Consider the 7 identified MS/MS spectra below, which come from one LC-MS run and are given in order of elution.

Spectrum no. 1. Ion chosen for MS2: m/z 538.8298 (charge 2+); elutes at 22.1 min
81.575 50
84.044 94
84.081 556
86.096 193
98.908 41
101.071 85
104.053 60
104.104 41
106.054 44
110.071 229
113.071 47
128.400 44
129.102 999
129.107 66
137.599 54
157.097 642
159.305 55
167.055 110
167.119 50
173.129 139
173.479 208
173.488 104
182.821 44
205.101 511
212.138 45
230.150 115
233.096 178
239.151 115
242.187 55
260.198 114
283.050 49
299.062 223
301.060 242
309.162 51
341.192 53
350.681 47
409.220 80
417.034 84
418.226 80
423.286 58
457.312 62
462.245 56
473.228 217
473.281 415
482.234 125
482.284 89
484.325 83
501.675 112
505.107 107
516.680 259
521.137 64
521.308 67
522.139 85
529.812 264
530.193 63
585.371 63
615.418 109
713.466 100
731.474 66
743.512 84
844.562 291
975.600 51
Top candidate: TMTKKVQKL
P(correct): 99%
Close rivals: none
Formula: C47H89N13O13S | Calculated mass: 1075.6424 Da | Cleavages seen: 6 of 8 | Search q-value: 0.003 | Protein: Probable ATP-dependent RNA helicase DDX47 (DDX47, Q9H0S4)
Matched peaks:
81.575 50 ?
84.044 94 imm. Q-NH3
84.081 556 imm. K-NH3
86.096 193 imm. L/I
98.908 41 ?
101.071 85 imm. Q
104.053 60 imm. M
104.104 41 ?
106.054 44 ?
110.071 229 ?
113.071 47 ?
128.400 44 ?
129.102 999 ?
129.107 66 ?
137.599 54 ?
157.097 642 ?
159.305 55 ?
167.055 110 ?
167.119 50 ?
173.129 139 ?
173.479 208 ?
173.488 104 ?
182.821 44 ?
205.101 511 a2
212.138 45 ?
230.150 115 ?
233.096 178 b2
239.151 115 ?
242.187 55 y2-H2O
260.198 114 y2
283.050 49 ?
299.062 223 ?
301.060 242 ?
309.162 51 ?
341.192 53 ?
350.681 47 ?
409.220 80 ?
417.034 84 ?
418.226 80 ?
423.286 58 ?
457.312 62 TKKV internal
462.245 56 b4
473.228 217 ?
473.281 415 b8(2+)
482.234 125 ?
482.284 89 ?
484.325 83 KKVQ internal
501.675 112 ?
505.107 107 ?
516.680 259 ?
521.137 64 ?
521.308 67 ?
522.139 85 ?
529.812 264 ?
530.193 63 ?
585.371 63 ?
615.418 109 y5
713.466 100 ?
731.474 66 ?
743.512 84 y6
844.562 291 y7
975.600 51 y8

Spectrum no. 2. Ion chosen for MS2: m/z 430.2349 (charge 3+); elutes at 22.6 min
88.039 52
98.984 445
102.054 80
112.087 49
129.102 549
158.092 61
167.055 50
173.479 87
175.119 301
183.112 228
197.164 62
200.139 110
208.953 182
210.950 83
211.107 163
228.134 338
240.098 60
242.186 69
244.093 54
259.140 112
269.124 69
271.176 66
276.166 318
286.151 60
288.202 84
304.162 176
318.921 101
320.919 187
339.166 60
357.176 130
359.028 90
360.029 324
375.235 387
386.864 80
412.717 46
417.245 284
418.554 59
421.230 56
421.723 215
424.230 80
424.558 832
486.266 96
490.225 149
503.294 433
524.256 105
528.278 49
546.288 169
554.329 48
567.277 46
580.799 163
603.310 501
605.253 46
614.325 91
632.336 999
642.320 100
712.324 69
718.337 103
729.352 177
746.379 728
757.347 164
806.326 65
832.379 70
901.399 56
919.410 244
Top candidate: KLKSNDGEERL
P(correct): 99%
Close rivals: none
Formula: C53H93N17O20 | Calculated mass: 1287.6783 Da | Cleavages seen: 9 of 10 | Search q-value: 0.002 | Protein: Sister chromatid cohesion protein PDS5 homolog A (PDS5A, Q29RF7)
Matched peaks:
88.039 52 imm. D
98.984 445 ?
102.054 80 imm. E
112.087 49 imm. R-NH3
129.102 549 ?
158.092 61 ?
167.055 50 ?
173.479 87 ?
175.119 301 ?
183.112 228 ?
197.164 62 ?
200.139 110 ?
208.953 182 ?
210.950 83 ?
211.107 163 ?
228.134 338 ?
240.098 60 ?
242.186 69 b2
244.093 54 ?
259.140 112 ?
269.124 69 ?
271.176 66 y2-NH3
276.166 318 ?
286.151 60 ?
288.202 84 y2
304.162 176 ?
318.921 101 ?
320.919 187 ?
339.166 60 ?
357.176 130 ?
359.028 90 ?
360.029 324 ?
375.235 387 ?
386.864 80 ?
412.717 46 ?
417.245 284 y3
418.554 59 ?
421.230 56 ?
421.723 215 ?
424.230 80 p-H2O(3+)
424.558 832 p-NH3(3+)
486.266 96 ?
490.225 149 ?
503.294 433 ?
524.256 105 y9(2+)
528.278 49 y4-H2O
546.288 169 y4
554.329 48 b5-NH3
567.277 46 ?
580.799 163 y10(2+)
603.310 501 y5
605.253 46 ?
614.325 91 ?
632.336 999 ?
642.320 100 ?
712.324 69 ?
718.337 103 y6
729.352 177 ?
746.379 728 ?
757.347 164 ?
806.326 65 ?
832.379 70 y7
901.399 56 y8-H2O
919.410 244 y8

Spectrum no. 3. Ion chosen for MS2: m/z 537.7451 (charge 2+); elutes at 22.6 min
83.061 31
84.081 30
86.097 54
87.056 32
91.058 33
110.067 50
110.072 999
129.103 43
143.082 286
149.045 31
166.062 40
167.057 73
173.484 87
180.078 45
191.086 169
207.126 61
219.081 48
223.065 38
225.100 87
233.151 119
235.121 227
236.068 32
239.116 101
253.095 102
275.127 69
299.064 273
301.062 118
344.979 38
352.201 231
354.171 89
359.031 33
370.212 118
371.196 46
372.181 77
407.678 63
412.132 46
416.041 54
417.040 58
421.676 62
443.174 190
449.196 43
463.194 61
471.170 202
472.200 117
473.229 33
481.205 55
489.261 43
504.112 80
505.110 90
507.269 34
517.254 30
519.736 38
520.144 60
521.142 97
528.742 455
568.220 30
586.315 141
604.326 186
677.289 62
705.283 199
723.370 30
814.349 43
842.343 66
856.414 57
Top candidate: SMDHPHHTL
P(correct): 99%
Close rivals: none
Formula: C45H67N15O14S | Calculated mass: 1073.4713 Da | Cleavages seen: 7 of 8 | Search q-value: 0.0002 | Protein: Serine-protein kinase ATM (ATM, Q13315)
Matched peaks:
83.061 31 ?
84.081 30 ?
86.097 54 imm. L/I
87.056 32 ?
91.058 33 ?
110.067 50 ?
110.072 999 imm. H
129.103 43 ?
143.082 286 ?
149.045 31 ?
166.062 40 ?
167.057 73 ?
173.484 87 ?
180.078 45 ?
191.086 169 a2
207.126 61 HP-CO internal
219.081 48 b2
223.065 38 ?
225.100 87 DH-CO internal
233.151 119 y2
235.121 227 HP internal
236.068 32 ?
239.116 101 HT internal
253.095 102 DH internal
275.127 69 HH internal
299.064 273 ?
301.062 118 ?
344.979 38 ?
352.201 231 y3-H2O
354.171 89 ?
359.031 33 ?
370.212 118 y3
371.196 46 y6(2+)
372.181 77 HPH internal
407.678 63 ?
412.132 46 ?
416.041 54 ?
417.040 58 ?
421.676 62 b7(2+)
443.174 190 a4
449.196 43 ?
463.194 61 b8-H2O(2+)
471.170 202 b4
472.200 117 b8(2+)
473.229 33 PHHT internal
481.205 55 ?
489.261 43 y4-H2O
504.112 80 ?
505.110 90 ?
507.269 34 y4
517.254 30 ?
519.736 38 ?
520.144 60 ?
521.142 97 ?
528.742 455 p-H2O(2+)
568.220 30 b5
586.315 141 y5-H2O
604.326 186 y5
677.289 62 a6
705.283 199 b6
723.370 30 y6-H2O
814.349 43 a7
842.343 66 b7
856.414 57 y7

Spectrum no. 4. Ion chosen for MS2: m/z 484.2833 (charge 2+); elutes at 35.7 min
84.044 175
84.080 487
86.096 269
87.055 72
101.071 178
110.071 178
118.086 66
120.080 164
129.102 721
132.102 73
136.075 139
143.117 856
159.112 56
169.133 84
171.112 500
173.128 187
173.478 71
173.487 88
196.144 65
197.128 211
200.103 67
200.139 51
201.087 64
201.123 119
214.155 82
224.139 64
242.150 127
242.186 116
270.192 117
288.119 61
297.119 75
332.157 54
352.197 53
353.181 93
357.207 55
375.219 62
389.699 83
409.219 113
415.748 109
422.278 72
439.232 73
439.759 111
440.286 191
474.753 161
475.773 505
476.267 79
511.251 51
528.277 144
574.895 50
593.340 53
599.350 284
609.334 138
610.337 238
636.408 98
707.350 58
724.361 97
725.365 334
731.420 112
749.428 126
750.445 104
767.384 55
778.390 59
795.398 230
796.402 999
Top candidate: KLPTPVNQA
P(correct): 99%
Close rivals: none
Formula: C43H74N12O13 | Calculated mass: 966.5498 Da | Cleavages seen: 5 of 8 | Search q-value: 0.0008 | Protein: Transcriptional regulator Kaiso (ZBTB33, Q86T24)
Matched peaks:
84.044 175 imm. Q-NH3
84.080 487 imm. K-NH3
86.096 269 imm. L/I
87.055 72 imm. N
101.071 178 imm. Q
110.071 178 ?
118.086 66 ?
120.080 164 ?
129.102 721 ?
132.102 73 ?
136.075 139 ?
143.117 856 ?
159.112 56 ?
169.133 84 ?
171.112 500 ?
173.128 187 ?
173.478 71 ?
173.487 88 ?
196.144 65 ?
197.128 211 ?
200.103 67 y2-H2O
200.139 51 ?
201.087 64 y2-NH3
201.123 119 ?
214.155 82 ?
224.139 64 ?
242.150 127 ?
242.186 116 b2
270.192 117 ?
288.119 61 ?
297.119 75 ?
332.157 54 y3
352.197 53 ?
353.181 93 ?
357.207 55 ?
375.219 62 ?
389.699 83 ?
409.219 113 ?
415.748 109 ?
422.278 72 b4-H2O
439.232 73 ?
439.759 111 b8(2+)
440.286 191 b4
474.753 161 ?
475.773 505 p-NH3(2+)
476.267 79 ?
511.251 51 y5-NH3
528.277 144 y5
574.895 50 ?
593.340 53 ?
599.350 284 ?
609.334 138 ?
610.337 238 ?
636.408 98 b6
707.350 58 ?
724.361 97 ?
725.365 334 ?
731.420 112 ?
749.428 126 ?
750.445 104 b7
767.384 55 ?
778.390 59 ?
795.398 230 ?
796.402 999 ?
Apparently also in the isolation window: AVADTVYRA (2+, m/z 483.26): b2 171.112, b3 242.150, y3 409.219, y5 609.334, y6 724.361, y7 795.398

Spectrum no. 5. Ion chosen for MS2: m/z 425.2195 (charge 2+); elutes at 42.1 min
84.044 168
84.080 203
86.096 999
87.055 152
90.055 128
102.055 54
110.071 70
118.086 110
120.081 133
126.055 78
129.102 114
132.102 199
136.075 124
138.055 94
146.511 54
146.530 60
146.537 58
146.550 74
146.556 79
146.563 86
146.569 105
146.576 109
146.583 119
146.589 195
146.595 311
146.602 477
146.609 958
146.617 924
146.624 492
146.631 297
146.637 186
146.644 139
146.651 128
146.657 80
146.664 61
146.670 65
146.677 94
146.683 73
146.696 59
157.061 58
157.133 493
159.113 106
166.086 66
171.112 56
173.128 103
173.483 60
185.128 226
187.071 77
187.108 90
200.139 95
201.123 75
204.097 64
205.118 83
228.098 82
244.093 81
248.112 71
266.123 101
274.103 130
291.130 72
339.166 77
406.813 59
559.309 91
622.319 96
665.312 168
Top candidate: ALSSSLSNA
P(correct): 95%
Close rivals: none
Formula: C34H60N10O15 | Calculated mass: 848.4240 Da | Cleavages seen: 4 of 8 | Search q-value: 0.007 | Protein: U5 small nuclear ribonucleoprotein 200 kDa helicase (SNRNP200, O75643)
Matched peaks:
84.044 168 ?
84.080 203 ?
86.096 999 imm. L/I
87.055 152 imm. N
90.055 128 y1
102.055 54 ?
110.071 70 ?
118.086 110 ?
120.081 133 ?
126.055 78 ?
129.102 114 ?
132.102 199 ?
136.075 124 ?
138.055 94 ?
146.511 54 ?
146.530 60 ?
146.537 58 ?
146.550 74 ?
146.556 79 ?
146.563 86 ?
146.569 105 ?
146.576 109 ?
146.583 119 ?
146.589 195 ?
146.595 311 ?
146.602 477 ?
146.609 958 ?
146.617 924 ?
146.624 492 ?
146.631 297 ?
146.637 186 ?
146.644 139 ?
146.651 128 ?
146.657 80 ?
146.664 61 ?
146.670 65 ?
146.677 94 ?
146.683 73 ?
146.696 59 ?
157.061 58 ?
157.133 493 a2
159.113 106 ?
166.086 66 ?
171.112 56 ?
173.128 103 ?
173.483 60 ?
185.128 226 b2
187.071 77 y2-NH3
187.108 90 ?
200.139 95 ?
201.123 75 ?
204.097 64 y2
205.118 83 ?
228.098 82 ?
244.093 81 ?
248.112 71 ?
266.123 101 ?
274.103 130 y3-NH3
291.130 72 y3
339.166 77 ?
406.813 59 ?
559.309 91 b6
622.319 96 ?
665.312 168 y7

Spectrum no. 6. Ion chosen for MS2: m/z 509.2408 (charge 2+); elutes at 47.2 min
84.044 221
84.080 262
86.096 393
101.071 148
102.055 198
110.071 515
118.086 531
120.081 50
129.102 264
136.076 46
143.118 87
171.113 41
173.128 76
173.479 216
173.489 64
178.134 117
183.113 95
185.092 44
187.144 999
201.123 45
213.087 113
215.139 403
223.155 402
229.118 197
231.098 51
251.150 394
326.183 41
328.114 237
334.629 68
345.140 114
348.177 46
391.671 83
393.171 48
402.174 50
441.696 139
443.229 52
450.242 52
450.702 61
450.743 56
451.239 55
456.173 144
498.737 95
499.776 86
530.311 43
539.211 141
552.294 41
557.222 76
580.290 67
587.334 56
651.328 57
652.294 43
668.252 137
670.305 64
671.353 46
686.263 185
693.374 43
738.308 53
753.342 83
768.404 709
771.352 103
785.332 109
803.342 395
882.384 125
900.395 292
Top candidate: TLPDDQTEV
P(correct): 99%
Close rivals: none
Formula: C42H68N10O19 | Calculated mass: 1016.4662 Da | Cleavages seen: 4 of 8 | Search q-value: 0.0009 | Protein: Nucleoporin p54 (NUP54, Q7Z3B4)
Matched peaks:
84.044 221 imm. E-H2O
84.080 262 ?
86.096 393 imm. L/I
101.071 148 imm. Q
102.055 198 imm. E
110.071 515 ?
118.086 531 y1
120.081 50 ?
129.102 264 ?
136.076 46 ?
143.118 87 ?
171.113 41 ?
173.128 76 ?
173.479 216 ?
173.489 64 ?
178.134 117 ?
183.113 95 ?
185.092 44 ?
187.144 999 a2
201.123 45 ?
213.087 113 ?
215.139 403 b2
223.155 402 ?
229.118 197 y2-H2O
231.098 51 ?
251.150 394 ?
326.183 41 ?
328.114 237 PDD internal
334.629 68 ?
345.140 114 DQT internal
348.177 46 y3
391.671 83 ?
393.171 48 ?
402.174 50 ?
441.696 139 ?
443.229 52 ?
450.242 52 ?
450.702 61 ?
450.743 56 ?
451.239 55 ?
456.173 144 PDDQ internal
498.737 95 ?
499.776 86 ?
530.311 43 ?
539.211 141 ?
552.294 41 ?
557.222 76 PDDQT internal
580.290 67 ?
587.334 56 ?
651.328 57 ?
652.294 43 b6-H2O
668.252 137 ?
670.305 64 b6
671.353 46 ?
686.263 185 PDDQTE internal
693.374 43 ?
738.308 53 ?
753.342 83 b7-H2O
768.404 709 ?
771.352 103 b7
785.332 109 y7-H2O
803.342 395 y7
882.384 125 b8-H2O
900.395 292 b8

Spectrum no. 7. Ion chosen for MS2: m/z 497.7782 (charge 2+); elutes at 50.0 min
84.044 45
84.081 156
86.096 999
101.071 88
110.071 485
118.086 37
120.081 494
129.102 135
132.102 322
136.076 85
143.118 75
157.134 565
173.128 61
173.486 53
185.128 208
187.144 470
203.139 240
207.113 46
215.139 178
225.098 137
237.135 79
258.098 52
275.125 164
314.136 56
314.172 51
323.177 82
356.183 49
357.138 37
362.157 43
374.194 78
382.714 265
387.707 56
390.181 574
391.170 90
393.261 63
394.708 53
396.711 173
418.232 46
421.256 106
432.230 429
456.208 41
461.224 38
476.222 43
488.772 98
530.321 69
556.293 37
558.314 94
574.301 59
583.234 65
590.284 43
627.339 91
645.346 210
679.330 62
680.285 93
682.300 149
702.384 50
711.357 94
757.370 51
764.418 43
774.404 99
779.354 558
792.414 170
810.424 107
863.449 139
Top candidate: ALVHHSFAL
P(correct): 99%
Close rivals: none
Formula: C47H71N13O11 | Calculated mass: 993.5396 Da | Cleavages seen: 7 of 8 | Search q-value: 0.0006 | Protein: DNA polymerase alpha catalytic subunit (POLA1, P09884)
Matched peaks:
84.044 45 ?
84.081 156 ?
86.096 999 imm. L/I
101.071 88 ?
110.071 485 imm. H
118.086 37 ?
120.081 494 imm. F
129.102 135 ?
132.102 322 y1
136.076 85 ?
143.118 75 ?
157.134 565 a2
173.128 61 ?
173.486 53 ?
185.128 208 b2
187.144 470 ?
203.139 240 y2
207.113 46 ?
215.139 178 ?
225.098 137 HS internal
237.135 79 VH internal
258.098 52 ?
275.125 164 HH internal
314.136 56 ?
314.172 51 b6-H2O(2+)
323.177 82 b6(2+)
356.183 49 y6(2+)
357.138 37 ?
362.157 43 HHS internal
374.194 78 VHH internal
382.714 265 ?
387.707 56 b7-H2O(2+)
390.181 574 ?
391.170 90 ?
393.261 63 a4
394.708 53 ?
396.711 173 b7(2+)
418.232 46 ?
421.256 106 b4
432.230 429 b8(2+)
456.208 41 ?
461.224 38 VHHS internal
476.222 43 ?
488.772 98 p-H2O(2+)
530.321 69 a5
556.293 37 y5-H2O
558.314 94 b5
574.301 59 y5
583.234 65 ?
590.284 43 ?
627.339 91 b6-H2O
645.346 210 b6
679.330 62 ?
680.285 93 ?
682.300 149 ?
702.384 50 ?
711.357 94 y6
757.370 51 ?
764.418 43 a7
774.404 99 b7-H2O
779.354 558 ?
792.414 170 b7
810.424 107 y7
863.449 139 b8

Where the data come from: The sample was taken from Homo sapiens. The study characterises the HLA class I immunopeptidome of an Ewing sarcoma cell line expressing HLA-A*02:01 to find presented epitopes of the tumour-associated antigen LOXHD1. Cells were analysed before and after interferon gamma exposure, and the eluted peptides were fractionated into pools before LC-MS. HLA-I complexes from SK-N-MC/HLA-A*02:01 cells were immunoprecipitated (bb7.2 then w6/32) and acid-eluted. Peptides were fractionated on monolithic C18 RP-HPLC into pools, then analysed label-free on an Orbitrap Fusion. The sample: run type: fraction series; strain: SK-N-MC expressing HLA-A*02:01; material: cells; health: Ewing sarcoma; treatment: interferon gamma; dose: 100 IU/mL; time: 24 h; extract: HLA class I peptides (bb7.2 immunoprecipitation); fraction: 1. No digest: the peptides were measured without adding a protease. Peptides were fragmented with HCD and the spectra were recorded on Orbitrap Fusion.